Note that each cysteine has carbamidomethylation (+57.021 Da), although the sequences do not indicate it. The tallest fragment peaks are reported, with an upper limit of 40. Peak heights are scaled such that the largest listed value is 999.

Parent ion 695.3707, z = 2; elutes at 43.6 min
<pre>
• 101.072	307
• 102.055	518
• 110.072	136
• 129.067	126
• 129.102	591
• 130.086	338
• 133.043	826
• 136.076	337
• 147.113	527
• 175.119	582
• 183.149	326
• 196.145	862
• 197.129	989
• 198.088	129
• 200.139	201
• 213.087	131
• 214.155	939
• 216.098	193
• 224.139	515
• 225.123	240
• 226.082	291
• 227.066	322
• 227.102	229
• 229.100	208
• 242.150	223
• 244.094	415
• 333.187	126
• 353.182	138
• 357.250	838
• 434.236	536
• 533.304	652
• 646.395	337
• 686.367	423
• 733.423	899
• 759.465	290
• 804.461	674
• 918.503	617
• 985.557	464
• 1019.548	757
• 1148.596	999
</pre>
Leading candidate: QLETNASIVTGTR 0.99
Mods: none
Calculated mass: 1388.7260 Da
Error: +0.6 ppm
Explained intensity: 54%
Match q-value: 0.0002
Observed mass: 1388.727 Da
Interpreted peaks: a1 at 101.072; immonium E at 102.055; y1 at 175.119; internal-TN-H2O at 198.088; a2 at 214.155; internal-TN at 216.098; b2-H2O at 224.139; b2-NH3 at 225.123; b2 at 242.150; y3 at 333.187; b3-H2O at 353.182; y4 at 434.236; y5 at 533.304; y6 at 646.395; parent-H2O(2+) at 686.367; y7 at 733.423; y8 at 804.461; y9 at 918.503; y10 at 1019.548; y11 at 1148.596

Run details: The sample derives from Arabidopsis thaliana. Experimental condition: strain: Col-0; material: roots; treatment: naphthyl acetic acid; dose: 5 µM; time: 3 days after treatment (17 days growth); medium: 0.3x Murashige and Skoog, 1% sucrose, liquid; extract: anti-GFP co-immunoprecipitation of crosslinked microsomes. Enzyme: trypsin. Analysis was carried out on Q Exactive.